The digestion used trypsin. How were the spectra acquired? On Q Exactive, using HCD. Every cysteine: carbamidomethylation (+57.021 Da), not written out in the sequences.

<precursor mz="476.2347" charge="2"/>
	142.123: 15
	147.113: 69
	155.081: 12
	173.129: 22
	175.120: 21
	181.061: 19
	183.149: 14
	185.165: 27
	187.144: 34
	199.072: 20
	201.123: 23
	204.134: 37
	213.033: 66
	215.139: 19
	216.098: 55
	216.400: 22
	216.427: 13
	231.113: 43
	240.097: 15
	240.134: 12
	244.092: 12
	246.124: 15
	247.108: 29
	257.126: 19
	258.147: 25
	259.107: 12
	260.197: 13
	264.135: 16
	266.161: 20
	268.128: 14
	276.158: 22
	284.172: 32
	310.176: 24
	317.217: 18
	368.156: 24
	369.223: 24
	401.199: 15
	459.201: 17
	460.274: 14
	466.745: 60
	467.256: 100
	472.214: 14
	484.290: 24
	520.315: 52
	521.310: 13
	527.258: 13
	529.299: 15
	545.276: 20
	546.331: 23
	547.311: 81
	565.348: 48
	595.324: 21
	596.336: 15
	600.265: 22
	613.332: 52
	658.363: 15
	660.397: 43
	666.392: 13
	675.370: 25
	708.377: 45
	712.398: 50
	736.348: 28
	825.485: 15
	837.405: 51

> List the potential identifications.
{"NEGMPIYK": "very high"}

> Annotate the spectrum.
y1: 147.113
a2: 216.098
b2: 244.092
y2: 310.176
y4: 520.315
y6: 708.377

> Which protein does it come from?
DnaJ heat shock protein family (Hsp40) member A4 (DNAJA4, F1N6Q0), residues 488 to 495.